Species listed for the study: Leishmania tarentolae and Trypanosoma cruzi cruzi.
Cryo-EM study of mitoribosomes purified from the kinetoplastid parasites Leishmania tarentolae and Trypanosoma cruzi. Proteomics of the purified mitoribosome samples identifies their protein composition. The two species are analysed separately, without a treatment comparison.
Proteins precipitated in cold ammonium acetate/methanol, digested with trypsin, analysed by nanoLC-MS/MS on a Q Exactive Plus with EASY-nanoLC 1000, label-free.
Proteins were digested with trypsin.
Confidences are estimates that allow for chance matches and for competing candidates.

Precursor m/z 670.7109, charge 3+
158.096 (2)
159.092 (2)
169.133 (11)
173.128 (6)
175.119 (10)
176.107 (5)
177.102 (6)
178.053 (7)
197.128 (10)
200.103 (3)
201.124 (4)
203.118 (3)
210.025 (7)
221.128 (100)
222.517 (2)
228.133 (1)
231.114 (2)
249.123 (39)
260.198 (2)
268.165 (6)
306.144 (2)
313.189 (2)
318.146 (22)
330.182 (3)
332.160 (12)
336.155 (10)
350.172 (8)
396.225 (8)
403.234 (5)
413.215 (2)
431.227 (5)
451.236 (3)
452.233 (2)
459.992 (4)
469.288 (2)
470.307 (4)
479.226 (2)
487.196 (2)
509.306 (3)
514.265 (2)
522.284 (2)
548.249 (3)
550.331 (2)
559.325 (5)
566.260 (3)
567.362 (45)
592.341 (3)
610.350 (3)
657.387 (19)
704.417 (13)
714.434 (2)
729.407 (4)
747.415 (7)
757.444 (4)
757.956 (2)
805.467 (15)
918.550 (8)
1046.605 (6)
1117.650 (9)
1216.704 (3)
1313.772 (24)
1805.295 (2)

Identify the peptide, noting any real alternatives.
#1 TFTFSIPVAQLTHPPVVR 99%

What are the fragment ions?
y1 175.119, y4 470.307, y5 567.362, y6 704.417, y7 805.467, y7 2+ 403.234, y8 918.550, y9 1046.605, y10 1117.650, y10 2+ 559.325, y11 1216.704, y12 1313.772, y12 2+ 657.387, y14 2+ 757.444, b2 249.123, b3 350.172, y5-NH3 550.331, b2-H2O 231.114, b3-H2O 332.160, b4-H2O 479.226, b5-H2O 566.260, a2 221.128, PV-CO internal 169.133, SI-CO internal 173.128, PV internal 197.128, AQ internal 200.103, SI internal 201.124, PVA internal 268.165, TFS-H2O internal 318.146, TFS internal 336.155, PVAQ internal 396.225, PVAQL internal 509.306

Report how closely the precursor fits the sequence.
Calculation gives m/z 670.7106, hence an error of +0.5 ppm.

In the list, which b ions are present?
b2 and b3.